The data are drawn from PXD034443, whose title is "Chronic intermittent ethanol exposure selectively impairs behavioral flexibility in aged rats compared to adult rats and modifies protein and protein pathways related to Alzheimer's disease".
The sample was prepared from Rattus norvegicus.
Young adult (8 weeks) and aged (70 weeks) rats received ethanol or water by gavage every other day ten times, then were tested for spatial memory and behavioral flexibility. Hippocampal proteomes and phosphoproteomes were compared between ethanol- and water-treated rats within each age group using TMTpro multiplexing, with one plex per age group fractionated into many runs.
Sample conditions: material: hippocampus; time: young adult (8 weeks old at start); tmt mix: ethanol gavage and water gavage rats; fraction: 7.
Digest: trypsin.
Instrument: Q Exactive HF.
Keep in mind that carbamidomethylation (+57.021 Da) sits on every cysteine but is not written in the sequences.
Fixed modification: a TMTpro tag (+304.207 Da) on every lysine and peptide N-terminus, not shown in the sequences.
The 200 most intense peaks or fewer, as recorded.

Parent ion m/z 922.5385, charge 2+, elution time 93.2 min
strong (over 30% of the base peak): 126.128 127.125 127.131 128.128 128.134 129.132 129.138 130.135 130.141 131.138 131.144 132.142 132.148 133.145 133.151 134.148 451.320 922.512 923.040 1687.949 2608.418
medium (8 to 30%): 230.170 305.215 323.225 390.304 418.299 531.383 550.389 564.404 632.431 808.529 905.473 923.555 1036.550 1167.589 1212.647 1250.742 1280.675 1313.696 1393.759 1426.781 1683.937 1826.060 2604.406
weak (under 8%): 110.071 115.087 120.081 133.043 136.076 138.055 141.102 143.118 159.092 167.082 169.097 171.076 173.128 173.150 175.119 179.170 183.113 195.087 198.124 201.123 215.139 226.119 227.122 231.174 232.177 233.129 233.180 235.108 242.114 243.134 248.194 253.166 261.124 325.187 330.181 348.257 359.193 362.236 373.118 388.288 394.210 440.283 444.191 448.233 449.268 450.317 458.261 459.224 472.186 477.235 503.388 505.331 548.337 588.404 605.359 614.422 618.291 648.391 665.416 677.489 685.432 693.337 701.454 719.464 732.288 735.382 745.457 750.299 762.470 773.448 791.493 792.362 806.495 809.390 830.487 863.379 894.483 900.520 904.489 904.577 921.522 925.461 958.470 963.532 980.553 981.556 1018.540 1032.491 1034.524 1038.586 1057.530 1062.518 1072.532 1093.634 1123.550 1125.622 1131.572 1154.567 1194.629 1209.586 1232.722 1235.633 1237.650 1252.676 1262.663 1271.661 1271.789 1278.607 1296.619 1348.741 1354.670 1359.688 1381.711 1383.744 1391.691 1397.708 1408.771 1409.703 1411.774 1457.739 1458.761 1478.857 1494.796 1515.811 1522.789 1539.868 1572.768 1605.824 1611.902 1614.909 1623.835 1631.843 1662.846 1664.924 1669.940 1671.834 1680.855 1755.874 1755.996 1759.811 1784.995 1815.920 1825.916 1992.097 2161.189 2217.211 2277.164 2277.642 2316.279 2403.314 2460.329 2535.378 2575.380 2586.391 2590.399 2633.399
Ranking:
1) ILTSSDDMLIK (high, 99%)
Mods: only the fixed ones
Monoisotopic mass: 1843.0622 Da
Error: +0.1 ppm
Share of listed intensity explained: 58%
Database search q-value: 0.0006
From protein: Coatomer subunit beta' (Copb2, O35142)
Species: Rattus norvegicus
Measured neutral mass: 1843.062 Da
Termini: one end was not made by the enzyme
Residues whose order the peaks leave open: none
Matched peaks: 126.128 is reporter ion | 127.125 is reporter ion | 127.131 is reporter ion | 128.128 is reporter ion | 128.134 is reporter ion | 129.132 is reporter ion | 129.138 is reporter ion | 130.135 is reporter ion | 130.141 is reporter ion | 131.138 is reporter ion | 131.144 is reporter ion | 132.142 is reporter ion | 132.148 is reporter ion | 133.145 is reporter ion | 133.151 is reporter ion | 134.148 is reporter ion | 305.215 is whole tag | 390.304 is a1 | 418.299 is b1 | 451.320 is y1 | 503.388 is a2 | 531.383 is b2 | 564.404 is y2 | 614.422 is b3-H2O | 632.431 is b3 | 677.489 is y3 | 701.454 is b4-H2O | 719.464 is b4 | 806.495 is b5 | 808.529 is y4 | 1018.540 is b7-H2O | 1036.550 is b7 | 1038.586 is y6 | 1125.622 is y7 | 1167.589 is b8 | 1194.629 is y8-H2O | 1212.647 is y8 | 1252.676 is a9 | 1262.663 is b9-H2O | 1280.675 is b9 | 1313.696 is y9 | 1393.759 is b10 | 1408.771 is y10-H2O | 1426.781 is y10